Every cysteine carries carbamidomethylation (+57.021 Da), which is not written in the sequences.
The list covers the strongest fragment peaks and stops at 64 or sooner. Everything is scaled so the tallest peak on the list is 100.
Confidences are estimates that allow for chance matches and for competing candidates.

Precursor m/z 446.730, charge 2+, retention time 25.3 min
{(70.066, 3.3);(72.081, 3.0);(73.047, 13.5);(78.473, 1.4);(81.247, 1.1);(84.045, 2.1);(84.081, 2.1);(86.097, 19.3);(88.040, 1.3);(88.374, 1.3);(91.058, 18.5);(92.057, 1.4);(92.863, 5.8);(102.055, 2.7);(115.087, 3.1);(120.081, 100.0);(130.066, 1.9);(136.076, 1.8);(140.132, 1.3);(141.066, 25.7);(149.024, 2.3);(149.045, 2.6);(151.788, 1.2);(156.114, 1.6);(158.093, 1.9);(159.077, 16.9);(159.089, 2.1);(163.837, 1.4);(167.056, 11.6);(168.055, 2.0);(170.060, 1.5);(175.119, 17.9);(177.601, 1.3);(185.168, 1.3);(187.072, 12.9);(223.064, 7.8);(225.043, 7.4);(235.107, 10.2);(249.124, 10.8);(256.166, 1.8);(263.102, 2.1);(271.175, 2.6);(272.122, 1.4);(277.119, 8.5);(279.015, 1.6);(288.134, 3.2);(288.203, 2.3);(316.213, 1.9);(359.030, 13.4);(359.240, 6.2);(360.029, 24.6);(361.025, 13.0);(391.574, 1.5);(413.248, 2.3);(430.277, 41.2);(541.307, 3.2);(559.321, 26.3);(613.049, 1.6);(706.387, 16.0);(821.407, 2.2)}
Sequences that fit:
1. ADFEAAIR (99%)
Mods: none
Elemental formula: C39H61N11O13
Calculated monoisotopic mass: 891.4450 Da
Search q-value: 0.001
From protein: Pyrroloquinoline-quinone synthase (pqqC, A0A9W6GVI3)
Residues: 17-24
Neutral mass: 891.445 Da
Order not shown by the fragments: none
Peak labels: imm E-H2O = 84.045 | imm L/I = 86.097 | imm D = 88.040 | imm E = 102.055 | imm F = 120.081 | y1-NH3+ = 158.093 | a2+ = 159.077 | y1+ = 175.119 | b2+ = 187.072 | internal-DF-CO = 235.107 | internal-FE-CO = 249.124 | internal-AAI = 256.166 | internal-DF = 263.102 | y2-NH3+ = 271.175 | internal-EAA = 272.122 | internal-FE = 277.119 | y2+ = 288.203 | y3+ = 359.240 | y4-NH3+ = 413.248 | y4+ = 430.277 | y5-H2O+ = 541.307 | y5+ = 559.321 | y6+ = 706.387 | y7+ = 821.407

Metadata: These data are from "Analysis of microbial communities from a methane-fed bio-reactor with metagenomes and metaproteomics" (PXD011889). Conditions of this sample: organism: bioreactor microbial community (Methylocystis, Pseudoxanthomonas, Meiothermus); treatment: methane with selenate as electron acceptor. The sample was digested using trypsin. The measurements used Q Exactive Plus as the mass spectrometer and HCD for fragmentation.